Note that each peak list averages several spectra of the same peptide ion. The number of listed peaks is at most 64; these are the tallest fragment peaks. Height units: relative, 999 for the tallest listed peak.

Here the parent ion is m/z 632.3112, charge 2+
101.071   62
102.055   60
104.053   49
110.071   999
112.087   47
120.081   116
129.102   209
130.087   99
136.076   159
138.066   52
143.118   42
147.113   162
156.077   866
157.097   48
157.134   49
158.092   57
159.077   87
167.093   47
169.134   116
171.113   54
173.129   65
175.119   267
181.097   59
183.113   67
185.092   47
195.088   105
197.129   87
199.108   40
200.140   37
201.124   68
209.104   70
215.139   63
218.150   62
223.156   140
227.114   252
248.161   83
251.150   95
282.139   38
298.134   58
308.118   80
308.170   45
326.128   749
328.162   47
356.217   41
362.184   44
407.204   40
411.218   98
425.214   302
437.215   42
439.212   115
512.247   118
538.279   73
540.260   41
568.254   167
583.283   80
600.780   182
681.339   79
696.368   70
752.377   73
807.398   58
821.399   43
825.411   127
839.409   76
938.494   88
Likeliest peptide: MGHIELASPTAH
Confidence: 0.99
Also possible: -
Mods: none
Calculated monoisotopic mass: 1262.6078 Da
Cleavages seen: 10 of 11
Residues whose order the peaks leave open: M1-G2
Peak identities:
- y(1)+, 156.077
- y(2)+, 227.114
- y(3)+, 328.162
- y(4)+, 425.214
- y(5)+, 512.247
- y(6)+, 583.283
- y(7)+, 696.368
- y(8)+, 825.411
- y(9)+, 938.494
- y(10)++, 538.279
- b(3)+, 326.128
- b(4)+, 439.212
- b(5)+, 568.254
- b(6)+, 681.339
- b(7)+, 752.377
- b(8)+, 839.409
- y(1)-H2O+, 138.066
- y(2)-H2O+, 209.104
- y(4)-H2O+, 407.204
- y(8)-H2O+, 807.398
- b(3)-H2O+, 308.118
- b(8)-H2O+, 821.399
- a(3)+, 298.134
- a(4)+, 411.218
- a(5)+, 540.260
- int(SP-CO), 157.097
- int(AS), 159.077
- int(GH-CO), 167.093
- int(PT-CO), 171.113
- int(PT-H2O), 181.097
- int(SP), 185.092
- int(GH), 195.088
- int(PT), 199.108
- int(HI-CO), 223.156
- int(HI), 251.150
- int(GHI), 308.170
- int(IEL), 356.217
- int(GHIE), 437.215
- imm. E, 102.055
- imm. M, 104.053
- imm. H, 110.071

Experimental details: The sample was prepared from Escherichia coli. The experiment used HCD for fragmentation.